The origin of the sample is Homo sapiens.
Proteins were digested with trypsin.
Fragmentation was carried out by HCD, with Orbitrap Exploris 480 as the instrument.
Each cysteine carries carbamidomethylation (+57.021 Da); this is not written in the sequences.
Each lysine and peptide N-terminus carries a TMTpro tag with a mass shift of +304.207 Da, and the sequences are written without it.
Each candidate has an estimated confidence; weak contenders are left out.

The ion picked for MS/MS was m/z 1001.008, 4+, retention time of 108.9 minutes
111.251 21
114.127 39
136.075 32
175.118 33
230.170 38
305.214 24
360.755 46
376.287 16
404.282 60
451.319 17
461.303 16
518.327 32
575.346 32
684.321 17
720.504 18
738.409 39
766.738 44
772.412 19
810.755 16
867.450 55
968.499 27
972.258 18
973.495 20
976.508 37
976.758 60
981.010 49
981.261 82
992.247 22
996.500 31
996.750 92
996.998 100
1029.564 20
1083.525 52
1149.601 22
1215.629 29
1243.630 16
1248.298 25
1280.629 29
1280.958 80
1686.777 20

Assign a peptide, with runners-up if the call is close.
VGNYETDTNSSVDQEKFY(ph)AELSDLKR
Confidence in the match: 95%

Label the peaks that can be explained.
ion	m/z
Y immonium	136.075
y1	175.118
whole tag	305.214
y3²⁺	360.755
a1	376.287
b1	404.282
b2	461.303
y6²⁺	518.327
b3	575.346
y3	720.504
b4	738.409
y13³⁺	772.412
y14³⁺	810.755
b5	867.450
b6	968.499
y19³⁺	973.495
p-H3PO4⁴⁺	976.508
p-H3PO4⁴⁺ M+1	976.758
p-H2O⁴⁺	996.500
p-NH3⁴⁺	996.750
p-NH3⁴⁺ M+1	996.998
y11²⁺	1029.564
b7	1083.525
y13-NH3²⁺	1149.601
y14²⁺	1215.629
b13	1686.777

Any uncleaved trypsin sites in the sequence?
The chain stayed uncut after K16 and K25, which makes 2.

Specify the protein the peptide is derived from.
EH domain-binding protein 1 (EHBP1, Q8NDI1), residues 568 to 593.